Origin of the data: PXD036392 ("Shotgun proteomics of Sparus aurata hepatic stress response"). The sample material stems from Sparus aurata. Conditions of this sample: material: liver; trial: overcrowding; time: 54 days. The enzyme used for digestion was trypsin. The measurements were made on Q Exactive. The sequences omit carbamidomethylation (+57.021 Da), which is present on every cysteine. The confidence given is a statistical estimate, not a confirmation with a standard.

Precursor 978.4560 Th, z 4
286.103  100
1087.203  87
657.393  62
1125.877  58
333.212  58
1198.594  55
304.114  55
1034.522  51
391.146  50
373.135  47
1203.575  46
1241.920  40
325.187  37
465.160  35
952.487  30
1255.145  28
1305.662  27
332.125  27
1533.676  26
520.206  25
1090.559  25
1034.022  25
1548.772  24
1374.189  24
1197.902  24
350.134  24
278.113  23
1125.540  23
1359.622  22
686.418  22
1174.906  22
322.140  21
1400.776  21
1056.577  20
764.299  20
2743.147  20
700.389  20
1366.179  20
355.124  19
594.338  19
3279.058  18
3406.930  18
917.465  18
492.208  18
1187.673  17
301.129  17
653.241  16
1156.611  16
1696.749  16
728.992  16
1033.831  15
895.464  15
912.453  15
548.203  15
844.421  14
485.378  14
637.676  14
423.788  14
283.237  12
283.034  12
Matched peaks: 333.212: y3; 657.393: y6; 1056.577: y9; 700.389: y12++; 895.464: y15++; 952.487: y16++; 1034.022: y17++; 1090.559: y18++; 1198.594: y20++; 1255.145: y21++; 1305.662: y22++; 1374.189: y23++; 304.114: b3; 391.146: b4; 653.241: b6; 286.103: b3-H2O; 373.135: b4-H2O; 520.206: b5-H2O; 278.113: internal NY; 301.129: internal YH; 325.187: internal PNL; 332.125: internal DSF-H2O; 350.134: internal DSF; 465.160: internal DSFD; 1034.522: y17++ isotope
Candidate peptides:
1) STDSFDYANYHTISEIYNFQDMLVRENPNLVSK (prob. 90%)
Formula: C173H256N44O58S; Error: -5.3 ppm; Explained intensity: 53%; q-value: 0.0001; Source protein: Carboxypeptidase A1 (CPA1, A0A671V097); Position in protein: 127-159; Observed mass: 3909.795 Da; Order not fixed by the main ion series: S1-D3, F5-D6, Y7-Y10, S14-E15, F19-D21, M22-V24, R25-N27, P28-L30, V31-K33